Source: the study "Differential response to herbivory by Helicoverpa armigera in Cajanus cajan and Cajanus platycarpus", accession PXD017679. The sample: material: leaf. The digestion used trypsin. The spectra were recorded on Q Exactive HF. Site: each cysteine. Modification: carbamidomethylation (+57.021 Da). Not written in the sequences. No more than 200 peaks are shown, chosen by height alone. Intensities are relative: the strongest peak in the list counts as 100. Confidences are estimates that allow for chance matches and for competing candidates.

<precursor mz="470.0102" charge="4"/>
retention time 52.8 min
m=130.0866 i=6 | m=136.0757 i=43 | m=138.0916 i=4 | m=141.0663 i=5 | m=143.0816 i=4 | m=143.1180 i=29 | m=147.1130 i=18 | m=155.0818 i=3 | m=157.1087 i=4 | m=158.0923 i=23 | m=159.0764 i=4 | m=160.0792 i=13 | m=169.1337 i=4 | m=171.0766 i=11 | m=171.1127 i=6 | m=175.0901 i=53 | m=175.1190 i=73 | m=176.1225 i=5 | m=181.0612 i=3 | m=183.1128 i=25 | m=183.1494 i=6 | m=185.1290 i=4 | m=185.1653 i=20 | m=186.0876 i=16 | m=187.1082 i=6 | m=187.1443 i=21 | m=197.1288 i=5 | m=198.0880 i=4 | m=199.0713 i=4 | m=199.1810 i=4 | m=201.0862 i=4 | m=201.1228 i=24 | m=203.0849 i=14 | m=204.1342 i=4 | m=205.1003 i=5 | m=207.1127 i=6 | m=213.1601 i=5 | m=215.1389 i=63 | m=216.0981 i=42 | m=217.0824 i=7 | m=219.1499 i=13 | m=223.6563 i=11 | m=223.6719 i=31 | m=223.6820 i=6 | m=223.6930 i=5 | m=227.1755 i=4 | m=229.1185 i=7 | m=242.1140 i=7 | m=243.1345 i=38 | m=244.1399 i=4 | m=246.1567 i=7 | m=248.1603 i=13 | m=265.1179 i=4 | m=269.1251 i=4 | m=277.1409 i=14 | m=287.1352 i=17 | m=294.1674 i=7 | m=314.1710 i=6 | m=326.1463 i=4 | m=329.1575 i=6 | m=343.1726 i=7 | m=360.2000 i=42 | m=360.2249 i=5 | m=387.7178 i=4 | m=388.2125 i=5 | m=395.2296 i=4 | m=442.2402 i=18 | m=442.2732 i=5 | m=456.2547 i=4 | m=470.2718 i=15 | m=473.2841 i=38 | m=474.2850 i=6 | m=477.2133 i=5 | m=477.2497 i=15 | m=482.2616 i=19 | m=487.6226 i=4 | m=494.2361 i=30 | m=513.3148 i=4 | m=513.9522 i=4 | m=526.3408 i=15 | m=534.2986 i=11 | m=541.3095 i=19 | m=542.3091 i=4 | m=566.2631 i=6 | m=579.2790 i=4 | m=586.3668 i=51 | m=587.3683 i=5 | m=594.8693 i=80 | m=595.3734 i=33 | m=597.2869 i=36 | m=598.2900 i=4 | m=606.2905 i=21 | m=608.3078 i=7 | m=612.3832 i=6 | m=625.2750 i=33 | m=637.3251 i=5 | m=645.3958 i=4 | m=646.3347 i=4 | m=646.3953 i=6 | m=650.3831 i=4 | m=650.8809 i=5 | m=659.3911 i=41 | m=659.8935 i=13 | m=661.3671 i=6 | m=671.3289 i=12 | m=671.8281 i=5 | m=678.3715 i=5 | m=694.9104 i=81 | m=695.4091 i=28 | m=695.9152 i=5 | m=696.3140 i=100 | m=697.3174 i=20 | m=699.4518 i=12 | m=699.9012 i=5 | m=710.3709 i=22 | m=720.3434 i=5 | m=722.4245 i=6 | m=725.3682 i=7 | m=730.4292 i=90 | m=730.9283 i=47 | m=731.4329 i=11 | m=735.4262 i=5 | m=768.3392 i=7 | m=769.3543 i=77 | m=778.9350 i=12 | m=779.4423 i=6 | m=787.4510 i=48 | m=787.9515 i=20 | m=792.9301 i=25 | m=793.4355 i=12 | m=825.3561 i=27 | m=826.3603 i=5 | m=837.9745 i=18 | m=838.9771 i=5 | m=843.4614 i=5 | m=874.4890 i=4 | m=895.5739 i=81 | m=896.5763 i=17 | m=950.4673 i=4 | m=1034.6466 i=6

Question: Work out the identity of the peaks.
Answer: 175.1190 y1 | 246.1567 y2 | 360.2000 y3 | 473.2841 y4 | 586.3668 y5 | 699.4518 y6 | 895.5739 y8 | 526.3408 y9^2 | 594.8693 y10^2 | 659.3911 y11^2 | 694.9104 y12^2 | 730.4292 y13^2 | 787.4510 y14^2 | 837.9745 y15^2 | 203.0849 b2 | 646.3347 b12^2 | 157.1087 y1-H2O | 158.0923 y1-NH3 | 343.1726 y3-NH3 | 456.2547 y4-NH3 | 1034.6466 y9-NH3 | 650.3831 y11-H2O^2 | 650.8809 y11-NH3^2 | 778.9350 y14-NH3^2 | 637.3251 b12-H2O^2 | 175.0901 a2 | 143.0816 internal AA | 169.1337 internal PV-CO | 185.1653 internal VI-CO | 186.0876 internal NA | 197.1288 internal PV | 198.0880 internal TN-H2O | 199.1810 internal IL-CO | 201.0862 internal AE | 213.1601 internal VI | 216.0981 internal TN | 227.1755 internal IL | 269.1251 internal TNA-H2O | 287.1352 internal TNA | 294.1674 internal HR | 176.1225 y1+i | 474.2850 y4+i | 587.3683 y5+i | 595.3734 y10^2+i | 659.8935 y11^2+i | 695.4091 y12^2+i | 695.9152 y12^2+2i | 730.9283 y13^2+i | 731.4329 y13^2+2i | 779.4423 y14-NH3^2+i | 787.9515 y14^2+i | 896.5763 y8+i

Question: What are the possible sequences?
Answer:
1) AMTNAAEHRPVILINAR: firm, 99%

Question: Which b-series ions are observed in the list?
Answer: b2 and b12.